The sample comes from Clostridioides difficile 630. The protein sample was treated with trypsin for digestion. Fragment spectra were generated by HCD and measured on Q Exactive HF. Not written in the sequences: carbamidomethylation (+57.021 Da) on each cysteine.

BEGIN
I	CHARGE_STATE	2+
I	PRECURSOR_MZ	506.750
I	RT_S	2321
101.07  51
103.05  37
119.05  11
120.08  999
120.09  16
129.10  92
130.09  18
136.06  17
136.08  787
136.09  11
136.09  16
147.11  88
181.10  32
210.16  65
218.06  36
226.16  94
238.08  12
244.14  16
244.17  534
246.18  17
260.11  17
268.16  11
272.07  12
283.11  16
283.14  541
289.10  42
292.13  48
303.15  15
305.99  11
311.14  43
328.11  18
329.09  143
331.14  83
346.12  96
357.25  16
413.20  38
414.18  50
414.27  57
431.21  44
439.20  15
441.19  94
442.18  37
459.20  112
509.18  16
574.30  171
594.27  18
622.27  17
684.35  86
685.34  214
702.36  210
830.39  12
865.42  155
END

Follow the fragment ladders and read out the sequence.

Since the precursor at m/z 506.750 has charge 2+, its neutral mass is 1011.485 Da.

From the C-terminus, the y series, with water plus one proton (19.018) as its origin:
y1 147.11: +128.09 = K
y2 244.17: +97.06 = P
y3 357.25: +113.08 = L/I
y4 414.27: +57.02 = G
y5 574.30: +160.03 = C(+57.02)
y6 702.36: +128.06 = Q
y7 865.42: +163.06 = Y
Gap from the last y ion to MH+: 147.07 = F

Beginning at a proton (1.007), read the b ions from the N-terminus:
b2 311.14: +310.13 = a mass that would fit F + Y
b3 439.20: +128.06 = Q

The peptide that matches is FYQCGLPK, with a calculated mass of 1011.485 Da. The steps do not tell L from I, so the letters chosen there are not shown by the ladders.

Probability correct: 99%
Explained peaks:
101.07 imm(Q)
120.08 imm(F)
129.10 y1-H2O+
130.09 y1-NH3+
136.08 imm(Y)
147.11 y1+
218.06 int. CG
226.16 y2-H2O+
244.17 y2+
268.16 int. GLP
283.14 a2+
289.10 int. QC
292.13 int. YQ
311.14 b2+
331.14 int. CGL
346.12 int. QCG
357.25 y3+
414.27 y4+
439.20 b3+
459.20 int. QCGL
509.18 int. YQCG
574.30 y5+
685.34 y6-NH3+
702.36 y6+
865.42 y7+